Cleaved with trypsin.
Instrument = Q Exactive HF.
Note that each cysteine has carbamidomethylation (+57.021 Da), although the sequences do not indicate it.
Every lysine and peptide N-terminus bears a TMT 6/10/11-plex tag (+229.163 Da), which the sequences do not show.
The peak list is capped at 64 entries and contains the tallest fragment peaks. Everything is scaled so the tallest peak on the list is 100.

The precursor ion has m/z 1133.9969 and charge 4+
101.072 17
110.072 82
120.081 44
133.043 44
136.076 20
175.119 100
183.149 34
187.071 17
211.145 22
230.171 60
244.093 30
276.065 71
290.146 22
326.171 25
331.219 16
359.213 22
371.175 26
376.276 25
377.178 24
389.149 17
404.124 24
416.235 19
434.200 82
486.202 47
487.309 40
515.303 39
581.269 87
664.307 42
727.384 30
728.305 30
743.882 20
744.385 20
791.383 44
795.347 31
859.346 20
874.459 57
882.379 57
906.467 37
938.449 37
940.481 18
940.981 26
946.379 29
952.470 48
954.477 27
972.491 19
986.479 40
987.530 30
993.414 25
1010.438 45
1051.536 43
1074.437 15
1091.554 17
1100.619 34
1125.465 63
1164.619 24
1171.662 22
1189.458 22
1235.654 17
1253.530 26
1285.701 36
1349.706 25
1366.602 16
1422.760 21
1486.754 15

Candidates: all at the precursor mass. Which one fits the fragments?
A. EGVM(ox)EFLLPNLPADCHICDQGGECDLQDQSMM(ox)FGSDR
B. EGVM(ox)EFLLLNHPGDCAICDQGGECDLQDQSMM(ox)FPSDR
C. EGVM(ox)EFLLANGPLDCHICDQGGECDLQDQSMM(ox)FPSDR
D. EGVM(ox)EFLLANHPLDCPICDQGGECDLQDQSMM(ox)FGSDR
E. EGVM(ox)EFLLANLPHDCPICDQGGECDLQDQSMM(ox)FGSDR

It's D: EGVM(ox)EFLLANHPLDCPICDQGGECDLQDQSMM(ox)FGSDR.

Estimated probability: 0.90
Could also be: EGVM(ox)EFLLANHPLDCPICDQGGECDLQDQSM(ox)MFGSDR (0.05)
What each peak is, assuming the first: {"101.072": "imm Q", "110.072": "imm H", "120.081": "imm F", "133.043": "imm C(cam)", "175.119": "y1", "183.149": "int. PL-CO", "187.071": "int. GE", "211.145": "int. PL", "230.171": "intact tag", "244.093": "int. DQ", "276.065": "int. DC", "290.146": "y2", "326.171": "int. PLD", "331.219": "a1", "359.213": "b1", "371.175": "int. CPI", "377.178": "y3", "389.149": "int. LDC", "404.124": "int. CDQ", "416.235": "b2", "434.200": "y4", "486.202": "int. PLDC", "487.309": "a3", "515.303": "b3", "581.269": "y5", "664.307": "y6-CH4SO", "727.384": "b5-CH4SO", "728.305": "y6", "743.882": "b11++", "744.385": "b11++ isotope", "791.383": "b5", "795.347": "y7-CH4SO", "859.346": "y7", "882.379": "y8-CH4SO", "906.467": "b14++", "938.449": "b6", "946.379": "y8", "986.479": "b15++", "987.530": "b7-CH4SO", "1010.438": "y9-CH4SO", "1051.536": "b7", "1074.437": "y9", "1091.554": "b17++", "1100.619": "b8-CH4SO", "1125.465": "y10-CH4SO", "1164.619": "b8", "1171.662": "b9-CH4SO", "1189.458": "y10", "1235.654": "b9", "1253.530": "y11-CH4SO", "1285.701": "b10-CH4SO", "1349.706": "b10", "1366.602": "y12-CH4SO", "1422.760": "b11-CH4SO", "1486.754": "b11"}